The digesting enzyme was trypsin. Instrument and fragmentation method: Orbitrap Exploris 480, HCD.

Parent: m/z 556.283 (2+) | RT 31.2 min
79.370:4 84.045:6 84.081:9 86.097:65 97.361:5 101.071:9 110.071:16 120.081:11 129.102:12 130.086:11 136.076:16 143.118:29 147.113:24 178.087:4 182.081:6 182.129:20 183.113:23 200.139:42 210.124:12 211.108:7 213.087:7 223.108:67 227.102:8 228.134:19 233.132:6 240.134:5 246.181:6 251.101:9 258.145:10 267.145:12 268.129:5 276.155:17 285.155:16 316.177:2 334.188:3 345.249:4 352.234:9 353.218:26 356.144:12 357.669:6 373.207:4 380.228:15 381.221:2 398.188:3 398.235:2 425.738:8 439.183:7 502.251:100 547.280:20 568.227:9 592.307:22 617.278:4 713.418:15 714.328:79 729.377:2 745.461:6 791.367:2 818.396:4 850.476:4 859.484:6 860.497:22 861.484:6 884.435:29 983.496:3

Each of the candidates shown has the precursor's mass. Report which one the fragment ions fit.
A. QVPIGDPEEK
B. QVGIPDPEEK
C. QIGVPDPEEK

The answer is B, QVGIPDPEEK.

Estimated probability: 0.99
Explained peaks: 84.045 -> E-H2O immonium; 84.081 -> K-NH3 immonium; 86.097 -> L/I immonium; 101.071 -> a1; 129.102 -> y1-H2O; 130.086 -> y1-NH3; 147.113 -> y1; 200.139 -> a2; 210.124 -> b2-H2O; 211.108 -> b2-NH3; 213.087 -> int(PD); 227.102 -> int(PE); 228.134 -> b2; 258.145 -> y2-H2O; 267.145 -> b3-H2O; 268.129 -> b3-NH3; 276.155 -> y2; 285.155 -> b3; 356.144 -> int(PEE); 357.669 -> y6++; 380.228 -> b4-H2O; 398.235 -> b4; 439.183 -> int(PDPE); 502.251 -> y4; 547.280 -> precursor-H2O++; 568.227 -> int(PDPEE); 592.307 -> b6-H2O; 617.278 -> y5; 714.328 -> y6; 818.396 -> b8-H2O; 884.435 -> y8; 983.496 -> y9